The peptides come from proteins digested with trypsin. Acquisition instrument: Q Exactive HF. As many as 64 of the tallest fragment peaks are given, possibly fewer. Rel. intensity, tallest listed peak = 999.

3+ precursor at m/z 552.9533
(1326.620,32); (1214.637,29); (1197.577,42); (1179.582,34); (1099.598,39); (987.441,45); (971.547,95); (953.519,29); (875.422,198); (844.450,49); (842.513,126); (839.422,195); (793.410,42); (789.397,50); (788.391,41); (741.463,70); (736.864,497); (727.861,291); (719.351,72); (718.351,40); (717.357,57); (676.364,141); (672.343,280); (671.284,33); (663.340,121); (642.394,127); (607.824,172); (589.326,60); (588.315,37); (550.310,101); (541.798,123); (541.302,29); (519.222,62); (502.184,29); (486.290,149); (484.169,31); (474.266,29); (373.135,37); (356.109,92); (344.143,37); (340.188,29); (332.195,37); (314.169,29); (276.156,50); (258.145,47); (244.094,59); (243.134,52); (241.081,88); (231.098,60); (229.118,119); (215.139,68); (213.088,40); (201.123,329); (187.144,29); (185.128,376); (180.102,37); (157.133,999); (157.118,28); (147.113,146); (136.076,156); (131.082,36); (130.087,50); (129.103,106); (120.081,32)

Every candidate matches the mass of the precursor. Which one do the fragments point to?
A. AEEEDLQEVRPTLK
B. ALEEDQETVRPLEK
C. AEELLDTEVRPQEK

B, namely ALEEDQETVRPLEK. b and y ions matched in the spectrum: 3 for A, 15 for B and 5 for C.

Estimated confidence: 99%
Identified fragments: 147.113: y1+; 276.156: y2+; 486.290: y4+; 642.394: y5+; 741.463: y6+; 842.513: y7+; 971.547: y8+; 550.310: y9++; 1214.637: y10+; 607.824: y10++; 672.343: y11++; 736.864: y12++; 793.410: y13++; 185.128: b2+; 314.169: b3+; 129.103: y1-H2O+; 130.087: y1-NH3+; 258.145: y2-H2O+; 541.302: y9-H2O++; 541.798: y9-NH3++; 663.340: y11-H2O++; 727.861: y12-H2O++; 157.133: a2+; 201.123: internal TV; 213.088: internal ET-H2O; 215.139: internal LE-CO; 231.098: internal ET; 243.134: internal LE; 244.094: internal DQ; 340.188: internal PLE; 373.135: internal EDQ